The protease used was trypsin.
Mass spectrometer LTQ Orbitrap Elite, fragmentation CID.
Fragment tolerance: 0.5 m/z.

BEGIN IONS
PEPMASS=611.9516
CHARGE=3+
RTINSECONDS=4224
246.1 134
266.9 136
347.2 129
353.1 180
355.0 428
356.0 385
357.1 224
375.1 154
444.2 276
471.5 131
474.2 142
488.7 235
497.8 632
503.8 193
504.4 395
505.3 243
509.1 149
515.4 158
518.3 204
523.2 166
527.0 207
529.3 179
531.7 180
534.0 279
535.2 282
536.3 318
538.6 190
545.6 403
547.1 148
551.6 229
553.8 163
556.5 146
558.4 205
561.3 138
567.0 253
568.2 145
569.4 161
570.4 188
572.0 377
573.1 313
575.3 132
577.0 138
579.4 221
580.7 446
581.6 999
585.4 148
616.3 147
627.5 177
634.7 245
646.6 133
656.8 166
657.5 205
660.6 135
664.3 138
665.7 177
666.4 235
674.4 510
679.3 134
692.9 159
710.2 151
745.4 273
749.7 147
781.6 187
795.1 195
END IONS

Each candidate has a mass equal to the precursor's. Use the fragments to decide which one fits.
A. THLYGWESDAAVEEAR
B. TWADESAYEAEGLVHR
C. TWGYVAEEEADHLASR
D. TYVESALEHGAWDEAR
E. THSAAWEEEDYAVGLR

It's A: THLYGWESDAAVEEAR. Totals of matched b and y ions: 16 for A, 7 for B, 2 for C, 9 for D and 4 for E.

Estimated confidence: 99%
Fragment assignments: y2 = 246.1, y3 = 375.1, y9(2+) = 474.2, y4 = 504.4, b9-18(2+) = 536.3, b9(2+) = 545.6, b10(2+) = 580.7, b11(2+) = 616.3, y12(2+) = 660.6, y6 = 674.4, y7 = 745.4, b14(2+) = 795.1